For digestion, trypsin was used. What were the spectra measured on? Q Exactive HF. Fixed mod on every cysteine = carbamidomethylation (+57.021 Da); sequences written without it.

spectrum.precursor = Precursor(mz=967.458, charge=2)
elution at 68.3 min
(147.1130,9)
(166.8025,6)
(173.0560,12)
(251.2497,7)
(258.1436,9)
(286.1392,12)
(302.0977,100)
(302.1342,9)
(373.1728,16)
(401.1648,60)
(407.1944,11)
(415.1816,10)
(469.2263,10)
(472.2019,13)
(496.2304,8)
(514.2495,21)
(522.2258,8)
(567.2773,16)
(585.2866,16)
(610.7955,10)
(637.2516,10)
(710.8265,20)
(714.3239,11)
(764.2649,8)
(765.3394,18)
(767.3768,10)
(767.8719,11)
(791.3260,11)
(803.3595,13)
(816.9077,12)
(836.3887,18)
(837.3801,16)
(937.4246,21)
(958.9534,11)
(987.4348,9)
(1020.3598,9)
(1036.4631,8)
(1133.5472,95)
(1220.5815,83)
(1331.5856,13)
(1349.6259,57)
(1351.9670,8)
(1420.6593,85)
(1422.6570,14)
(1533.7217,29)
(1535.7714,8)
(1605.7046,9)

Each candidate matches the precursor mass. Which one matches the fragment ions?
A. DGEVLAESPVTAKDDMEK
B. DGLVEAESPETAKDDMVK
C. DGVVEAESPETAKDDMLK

(A)

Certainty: 99%
Identified fragments: 147.1130 is y1 | 173.0560 is b2 | 258.1436 is y2-H2O | 286.1392 is internal-GEV | 302.0977 is b3 | 373.1728 is a4 | 401.1648 is b4 | 407.1944 is y3 | 496.2304 is b5-H2O | 514.2495 is b5 | 522.2258 is y4 | 567.2773 is y10++ | 585.2866 is b6 | 610.7955 is y11++ | 637.2516 is y5 | 710.8265 is y13++ | 714.3239 is b7 | 765.3394 is y6 | 767.3768 is y14++ | 767.8719 is y14++ isotope | 816.9077 is y15++ | 836.3887 is y7 | 937.4246 is y8 | 958.9534 is precursor-NH3++ | 1133.5472 is y10 | 1220.5815 is y11 | 1349.6259 is y12 | 1420.6593 is y13 | 1533.7217 is y14